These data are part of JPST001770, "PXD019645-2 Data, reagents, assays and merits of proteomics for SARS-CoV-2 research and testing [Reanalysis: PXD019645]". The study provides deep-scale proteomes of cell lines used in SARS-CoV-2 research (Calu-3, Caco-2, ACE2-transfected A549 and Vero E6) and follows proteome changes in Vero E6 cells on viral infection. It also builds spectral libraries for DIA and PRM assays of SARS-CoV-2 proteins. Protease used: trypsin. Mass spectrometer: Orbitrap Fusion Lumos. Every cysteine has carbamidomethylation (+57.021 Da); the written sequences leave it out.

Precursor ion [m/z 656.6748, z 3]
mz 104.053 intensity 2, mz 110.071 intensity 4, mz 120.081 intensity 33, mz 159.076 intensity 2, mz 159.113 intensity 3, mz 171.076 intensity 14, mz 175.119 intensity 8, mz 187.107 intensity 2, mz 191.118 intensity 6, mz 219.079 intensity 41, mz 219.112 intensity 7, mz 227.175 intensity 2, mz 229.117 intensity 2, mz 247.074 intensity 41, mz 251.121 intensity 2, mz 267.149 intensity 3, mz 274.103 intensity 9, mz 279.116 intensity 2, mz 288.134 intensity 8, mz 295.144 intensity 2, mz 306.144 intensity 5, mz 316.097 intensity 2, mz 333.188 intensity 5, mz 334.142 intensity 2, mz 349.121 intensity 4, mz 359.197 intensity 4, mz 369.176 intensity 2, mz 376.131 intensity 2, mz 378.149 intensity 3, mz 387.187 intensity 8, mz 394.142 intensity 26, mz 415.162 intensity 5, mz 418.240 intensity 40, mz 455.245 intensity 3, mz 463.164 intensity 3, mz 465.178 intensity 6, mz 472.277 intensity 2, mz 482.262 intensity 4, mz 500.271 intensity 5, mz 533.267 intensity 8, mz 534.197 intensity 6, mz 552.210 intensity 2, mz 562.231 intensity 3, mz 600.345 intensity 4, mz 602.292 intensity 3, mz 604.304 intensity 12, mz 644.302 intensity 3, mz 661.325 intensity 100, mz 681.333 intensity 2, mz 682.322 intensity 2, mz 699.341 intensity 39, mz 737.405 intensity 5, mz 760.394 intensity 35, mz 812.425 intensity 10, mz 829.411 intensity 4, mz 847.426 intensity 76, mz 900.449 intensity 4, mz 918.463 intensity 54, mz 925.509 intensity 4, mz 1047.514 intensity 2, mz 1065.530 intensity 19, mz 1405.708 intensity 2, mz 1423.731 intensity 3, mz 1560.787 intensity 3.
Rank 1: FFLHGSDLNSLHTNLPR - fairly confident, 90%
Formula: C89H134N26O25; Error: +0.6 ppm; Share of listed intensity explained: 9%; Residues whose order the peaks leave open: G5-L11, T13-P16
Peak labels: 110.07 = H immonium, 120.08 = F immonium, 175.12 = y1, 267.15 = a2, 295.14 = b2, 600.35 = y5, 737.41 = y6, 1405.71 = y13-18, 1423.73 = y13, 1560.79 = y14